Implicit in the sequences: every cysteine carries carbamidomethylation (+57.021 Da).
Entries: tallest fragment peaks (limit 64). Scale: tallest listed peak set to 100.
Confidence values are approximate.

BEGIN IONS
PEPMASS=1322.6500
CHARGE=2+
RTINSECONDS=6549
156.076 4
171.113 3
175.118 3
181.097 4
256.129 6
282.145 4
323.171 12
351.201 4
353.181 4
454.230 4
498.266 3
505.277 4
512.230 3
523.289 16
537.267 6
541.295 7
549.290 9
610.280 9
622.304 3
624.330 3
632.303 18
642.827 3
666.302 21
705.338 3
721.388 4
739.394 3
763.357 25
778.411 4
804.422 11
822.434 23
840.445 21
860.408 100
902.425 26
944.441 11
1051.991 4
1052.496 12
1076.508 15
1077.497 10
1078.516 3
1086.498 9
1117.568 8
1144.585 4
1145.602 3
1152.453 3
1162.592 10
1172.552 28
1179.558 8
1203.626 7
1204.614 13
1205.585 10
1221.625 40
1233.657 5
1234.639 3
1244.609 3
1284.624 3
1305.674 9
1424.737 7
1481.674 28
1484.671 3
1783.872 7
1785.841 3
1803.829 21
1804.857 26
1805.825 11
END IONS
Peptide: ATLGPTPTTPPQPPDPSQPPPGPMQH at M+1 - probable
Mods: none
Elemental formula: C117H179N31O37S
Monoisotopic mass: 2642.2799 Da
Bonds covered: 11 of 25
Organism: Homo sapiens
Neutral mass: 2643.285 Da (M+1 peak)
Annotated peaks:
156.08	y1
171.11	LG internal
256.13	GPT internal
323.17	PPQ internal
353.18	GPTP internal
512.23	y4
523.29	b6-H2O
541.30	b6
632.30	PPQPPD internal
666.30	y6
721.39	b8-H2O
739.39	b8
763.36	y7
822.43	b9-H2O
840.45	b9
860.41	y8
902.43	y17²⁺
944.44	y18-NH3²⁺
1051.99	y20²⁺
1052.50	y20²⁺ M+1
1144.59	b12-H2O
1145.60	b12-NH3
1162.59	b12
1172.55	y11
1179.56	y23²⁺
1481.67	y14
1783.87	b18
1785.84	y17-H2O
1803.83	y17

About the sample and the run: Sample species: Homo sapiens. The sample: material: prostate tissue, FFPE radical prostatectomy; method: Super-SILAC spike-in standard, Q Exactive; extract: whole cell protein extract, FASP digest, SAX fractionation. Ion dissociation was performed by HCD.